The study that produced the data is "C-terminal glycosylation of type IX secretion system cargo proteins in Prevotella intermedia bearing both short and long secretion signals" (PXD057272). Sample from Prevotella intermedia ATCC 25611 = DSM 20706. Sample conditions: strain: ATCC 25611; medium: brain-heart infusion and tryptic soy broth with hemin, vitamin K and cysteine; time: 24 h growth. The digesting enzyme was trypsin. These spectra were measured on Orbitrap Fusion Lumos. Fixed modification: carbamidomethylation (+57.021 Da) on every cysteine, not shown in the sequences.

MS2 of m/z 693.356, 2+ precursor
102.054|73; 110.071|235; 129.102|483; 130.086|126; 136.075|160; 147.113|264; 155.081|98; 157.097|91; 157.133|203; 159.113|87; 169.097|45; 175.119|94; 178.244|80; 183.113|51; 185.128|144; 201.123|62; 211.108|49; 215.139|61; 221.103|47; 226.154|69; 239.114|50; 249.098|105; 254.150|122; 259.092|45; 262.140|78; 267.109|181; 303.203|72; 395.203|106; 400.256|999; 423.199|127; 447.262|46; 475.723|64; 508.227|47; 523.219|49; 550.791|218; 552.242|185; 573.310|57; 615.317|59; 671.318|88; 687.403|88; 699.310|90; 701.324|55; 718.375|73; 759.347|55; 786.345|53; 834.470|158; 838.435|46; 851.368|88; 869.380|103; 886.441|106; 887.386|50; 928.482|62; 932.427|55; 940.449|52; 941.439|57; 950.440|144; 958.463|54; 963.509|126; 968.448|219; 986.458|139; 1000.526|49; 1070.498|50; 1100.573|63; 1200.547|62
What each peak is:
ion	m/z
y4	400.256
a2	129.102
y1	147.113
imm H	110.071
b9-H2O	968.448
y10^2	550.791
b5	552.242
int(EH)	267.109
y8	834.470
b9	986.458
b4	423.199
y9	963.509
y1-NH3	130.086
int(VPG)	254.150
a4	395.203
int(EH-H2O)	249.098
b8-H2O	869.380
int(PG)	155.081
b2	157.097
b6	699.310
a6	671.318
y7	687.403
imm E	102.054
y3	303.203
y10	1100.573
int(TV)	201.123
y11^2	615.317
a9	958.463
b7	786.345
int(TV-H2O)	183.113
int(EH-CO)	239.114
b8	887.386
Interpretation: GVEHEFSTVPGVK
Confidence: almost certain
Modified residues: none
Chemical formula: C62H96N16O20
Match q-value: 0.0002
Protein match: DNA-directed RNA polymerase subunit alpha (rpoA, A0A2G8I966)
Neutral mass: 1384.697 Da
Peptide ends: one end was not made by the enzyme
Order not shown by the fragments: G1-V2, G11-V12